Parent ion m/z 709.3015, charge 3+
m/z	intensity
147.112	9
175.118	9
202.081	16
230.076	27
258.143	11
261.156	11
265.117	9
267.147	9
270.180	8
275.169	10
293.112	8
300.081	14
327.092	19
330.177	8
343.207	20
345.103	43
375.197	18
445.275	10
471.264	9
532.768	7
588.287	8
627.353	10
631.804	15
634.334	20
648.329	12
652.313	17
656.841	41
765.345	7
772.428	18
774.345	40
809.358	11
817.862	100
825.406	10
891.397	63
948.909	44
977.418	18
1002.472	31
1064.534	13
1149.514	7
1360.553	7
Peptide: [Carbamidomethyl]-DGDFSEDQSRDEQDAVQK
Confidence: 70%
Also possible: D[Carbamidomethyl]GDFSEDQSRDEQDAVQK - 20%
The fragments leave the site open.
Observed mass: 2124.883 Da
Peak labels for the first candidate:
  817.862 y14^2
  891.397 y15^2
  948.909 y16^2
  345.103 b3
  774.345 y13^2
  230.076 b2
  327.092 b3-H2O
  977.418 y17^2
  652.313 y11^2
  202.081 a2
  258.143 y2-NH3
  445.275 y4
  275.169 y2
  147.112 y1
  588.287 y10^2
  765.345 y13-H2O^2

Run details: Sample conditions: organism: Synechococcus; treatment: cyanophage infection. Protease for the digest: trypsin. The measurements used Q Exactive as the mass spectrometer and HCD for fragmentation.